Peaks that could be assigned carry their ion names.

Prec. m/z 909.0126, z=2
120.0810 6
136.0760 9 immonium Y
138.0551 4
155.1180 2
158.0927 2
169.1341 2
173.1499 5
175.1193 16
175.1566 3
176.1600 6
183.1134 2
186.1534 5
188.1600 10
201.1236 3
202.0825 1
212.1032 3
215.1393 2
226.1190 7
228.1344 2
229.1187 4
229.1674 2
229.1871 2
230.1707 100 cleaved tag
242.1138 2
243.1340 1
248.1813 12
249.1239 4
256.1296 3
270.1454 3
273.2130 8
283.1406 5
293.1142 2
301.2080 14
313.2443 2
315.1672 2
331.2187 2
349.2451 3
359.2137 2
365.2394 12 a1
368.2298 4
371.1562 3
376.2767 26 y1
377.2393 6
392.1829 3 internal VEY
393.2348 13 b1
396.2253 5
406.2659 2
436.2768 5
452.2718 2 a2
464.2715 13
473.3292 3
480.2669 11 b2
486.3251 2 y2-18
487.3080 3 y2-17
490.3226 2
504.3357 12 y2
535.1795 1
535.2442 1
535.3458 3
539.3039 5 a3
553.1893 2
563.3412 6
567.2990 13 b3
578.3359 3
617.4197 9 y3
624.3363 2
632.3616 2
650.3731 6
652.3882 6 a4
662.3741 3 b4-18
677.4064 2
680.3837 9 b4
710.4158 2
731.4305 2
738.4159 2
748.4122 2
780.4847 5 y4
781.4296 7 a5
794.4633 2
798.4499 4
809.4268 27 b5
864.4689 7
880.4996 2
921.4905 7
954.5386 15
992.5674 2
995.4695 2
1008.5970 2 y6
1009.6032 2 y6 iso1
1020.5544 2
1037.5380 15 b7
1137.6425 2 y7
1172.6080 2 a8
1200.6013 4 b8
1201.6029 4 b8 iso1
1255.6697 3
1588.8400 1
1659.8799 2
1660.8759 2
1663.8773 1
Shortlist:
#1 (+229.16)-YSSLEVEYLQK(+229.16) | very strong, 99%
Modified residues: a TMT 6/10/11-plex tag on the N-terminus and a TMT 6/10/11-plex tag on K11; Calculated monoisotopic mass: 1816.0024 Da; Precursor error: +4.5 ppm; Intensity explained: 52%; Backbone bonds with an ion: 9 of 10; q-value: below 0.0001; Species: Mus musculus; Order taken from the database: V6-E7

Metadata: Derived from Mus musculus. Conditions of this sample: material: spinal cord, Triton X-100 insoluble fraction; extract: 0.5% Triton X-100 insoluble fraction. Cleavage enzyme: trypsin. The mass spectrometer was Orbitrap Fusion Lumos.